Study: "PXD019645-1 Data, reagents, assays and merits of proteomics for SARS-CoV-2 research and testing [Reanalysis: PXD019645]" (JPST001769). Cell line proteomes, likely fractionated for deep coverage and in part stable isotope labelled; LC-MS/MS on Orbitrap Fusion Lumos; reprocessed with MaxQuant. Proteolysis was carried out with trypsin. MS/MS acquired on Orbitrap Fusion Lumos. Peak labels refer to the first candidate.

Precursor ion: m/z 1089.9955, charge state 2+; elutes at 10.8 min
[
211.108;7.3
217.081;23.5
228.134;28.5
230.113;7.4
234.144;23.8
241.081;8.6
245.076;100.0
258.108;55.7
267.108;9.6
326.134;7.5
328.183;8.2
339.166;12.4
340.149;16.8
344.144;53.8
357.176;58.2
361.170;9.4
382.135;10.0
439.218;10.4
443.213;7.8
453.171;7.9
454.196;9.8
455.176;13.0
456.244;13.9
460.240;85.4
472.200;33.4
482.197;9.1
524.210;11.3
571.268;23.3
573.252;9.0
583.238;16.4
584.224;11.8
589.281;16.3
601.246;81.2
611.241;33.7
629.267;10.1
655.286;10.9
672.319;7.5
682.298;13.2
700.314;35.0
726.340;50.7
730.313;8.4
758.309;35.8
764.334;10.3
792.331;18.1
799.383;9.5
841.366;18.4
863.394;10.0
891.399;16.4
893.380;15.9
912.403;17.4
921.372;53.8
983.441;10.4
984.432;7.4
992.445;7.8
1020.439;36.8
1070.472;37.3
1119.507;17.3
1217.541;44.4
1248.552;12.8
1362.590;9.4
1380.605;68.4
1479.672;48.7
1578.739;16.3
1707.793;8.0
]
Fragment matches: 234.14 y2, 460.24 y4, 589.28 y5, 726.34 y6, 841.37 y7, 912.40 y8, 983.44 y9, 1070.47 y10, 1217.54 y11, 1380.61 y12, 1479.67 y13, 1578.74 y14, 1707.79 y15, 245.08 b2, 344.14 b3, 472.20 b4, 601.25 b5, 700.31 b6, 799.38 b7, 443.21 y4-17, 571.27 y5-18, 1362.59 y12-18, 326.13 b3-18, 454.20 b4-18, 455.18 b4-17, 583.24 b5-18, 584.22 b5-17, 682.30 b6-18, 217.08 a2, 573.25 a5, 672.32 a6, 228.13 int. VQ, 230.11 int. SAA, 258.11 int. QE, 267.11 int. HE, 339.17 int. EVQ-18, 357.18 int. EVQ, 382.14 int. DHE, 453.17 int. ADHE, 456.24 int. VQEV
Best match: DEVQEVVYFSAADHEPESK [very strong]
PTMs: none
Calculated monoisotopic mass: 2177.9753 Da
Bonds covered: 15 of 18
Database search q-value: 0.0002
Measured neutral mass: 2177.976 Da